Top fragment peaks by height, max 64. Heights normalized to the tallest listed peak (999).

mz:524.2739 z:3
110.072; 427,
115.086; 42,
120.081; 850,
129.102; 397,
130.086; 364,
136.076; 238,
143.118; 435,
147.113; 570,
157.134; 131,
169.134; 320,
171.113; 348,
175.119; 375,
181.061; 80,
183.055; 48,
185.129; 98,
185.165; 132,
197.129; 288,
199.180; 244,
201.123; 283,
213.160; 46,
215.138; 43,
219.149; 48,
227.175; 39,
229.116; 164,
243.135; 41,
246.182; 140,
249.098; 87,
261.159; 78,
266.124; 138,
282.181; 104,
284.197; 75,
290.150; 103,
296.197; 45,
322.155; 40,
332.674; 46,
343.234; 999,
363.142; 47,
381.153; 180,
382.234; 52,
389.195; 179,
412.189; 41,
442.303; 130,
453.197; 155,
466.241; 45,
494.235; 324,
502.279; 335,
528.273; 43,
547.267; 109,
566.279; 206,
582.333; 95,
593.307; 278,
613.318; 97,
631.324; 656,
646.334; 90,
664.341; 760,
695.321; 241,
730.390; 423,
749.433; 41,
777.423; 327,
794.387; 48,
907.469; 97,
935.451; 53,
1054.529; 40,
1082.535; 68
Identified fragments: y1 +R at 175.119; y2 +M(ox) at 322.155; y3 +M at 453.197; y4 +L at 566.279; y5 +E at 695.321; y6 +V at 794.387; y7 +L at 907.469; b2 +HQ at 266.124; b3 +D at 381.153; b4 +L at 494.235; b5 +V at 593.307; b6 +A at 664.341; b6 2+ at 332.674; b7 +L at 777.423; y3-CH4SO at 389.195; y4-CH4SO at 502.279; y5-CH4SO at 631.324; y6-CH4SO at 730.390; b2-NH3 at 249.098; b3-H2O at 363.142; b6-H2O at 646.334; a4 at 466.241; a7 at 749.433; LVA internal at 284.197; imm. H at 110.072
Match: HQDLVALVELMM(ox)R
Estimated confidence: more likely than not
Also possible: HQDLVALVELM(ox)MR (less likely)

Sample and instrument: The study covers Spodoptera frugiperda and Trichoplusia ni. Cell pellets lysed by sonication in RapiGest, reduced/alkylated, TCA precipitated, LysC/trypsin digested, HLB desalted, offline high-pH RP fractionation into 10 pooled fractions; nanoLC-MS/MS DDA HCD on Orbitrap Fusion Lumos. Recorded for this sample: strain: Sf21; material: cells; extract: tryptic peptides, high pH reversed-phase prefractionated; method: MaxQuant Andromeda peak list, HCD FTMS. Proteins were digested with trypsin. Fragment peaks have been charge-reduced to 1+ wherever their charge could be determined.